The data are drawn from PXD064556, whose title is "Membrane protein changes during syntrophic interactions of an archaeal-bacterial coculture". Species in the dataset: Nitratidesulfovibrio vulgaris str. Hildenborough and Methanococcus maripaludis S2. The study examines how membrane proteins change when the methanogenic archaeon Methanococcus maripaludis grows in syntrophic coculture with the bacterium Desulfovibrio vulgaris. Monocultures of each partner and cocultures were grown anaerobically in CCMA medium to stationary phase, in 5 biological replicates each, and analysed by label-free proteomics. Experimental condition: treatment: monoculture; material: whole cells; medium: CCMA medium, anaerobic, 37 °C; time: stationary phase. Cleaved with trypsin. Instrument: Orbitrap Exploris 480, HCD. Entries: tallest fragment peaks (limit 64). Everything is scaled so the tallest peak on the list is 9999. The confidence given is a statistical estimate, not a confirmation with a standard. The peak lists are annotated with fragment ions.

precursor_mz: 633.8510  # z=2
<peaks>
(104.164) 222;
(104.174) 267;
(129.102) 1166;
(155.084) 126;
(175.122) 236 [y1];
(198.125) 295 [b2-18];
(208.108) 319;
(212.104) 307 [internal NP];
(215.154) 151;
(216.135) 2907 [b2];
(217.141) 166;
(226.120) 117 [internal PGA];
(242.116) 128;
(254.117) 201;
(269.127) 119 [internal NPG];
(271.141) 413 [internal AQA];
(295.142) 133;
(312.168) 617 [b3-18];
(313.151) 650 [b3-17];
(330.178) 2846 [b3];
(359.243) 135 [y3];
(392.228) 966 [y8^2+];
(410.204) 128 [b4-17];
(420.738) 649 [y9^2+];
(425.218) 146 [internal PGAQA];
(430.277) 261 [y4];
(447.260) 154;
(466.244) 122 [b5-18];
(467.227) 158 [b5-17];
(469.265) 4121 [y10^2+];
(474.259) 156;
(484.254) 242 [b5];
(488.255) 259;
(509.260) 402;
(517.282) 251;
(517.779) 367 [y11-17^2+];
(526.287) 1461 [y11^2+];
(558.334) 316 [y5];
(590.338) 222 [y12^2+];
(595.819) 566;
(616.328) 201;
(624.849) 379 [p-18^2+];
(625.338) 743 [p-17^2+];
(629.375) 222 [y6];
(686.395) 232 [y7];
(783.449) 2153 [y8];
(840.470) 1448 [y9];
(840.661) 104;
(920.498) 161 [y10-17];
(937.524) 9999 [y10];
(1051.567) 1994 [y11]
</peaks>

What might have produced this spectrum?
* SKNPGPGAQAAIR (prob. 99%)

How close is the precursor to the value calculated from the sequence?
Against the calculated m/z of 633.8493, the error is +2.7 ppm.

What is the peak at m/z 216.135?
m/z 216.135, ion b2, the first 2 residues (SK), charge 1+.

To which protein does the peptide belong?
Small ribosomal subunit protein uS11 (rps11, Q6LXM9, Methanococcus maripaludis), residues 82 to 94.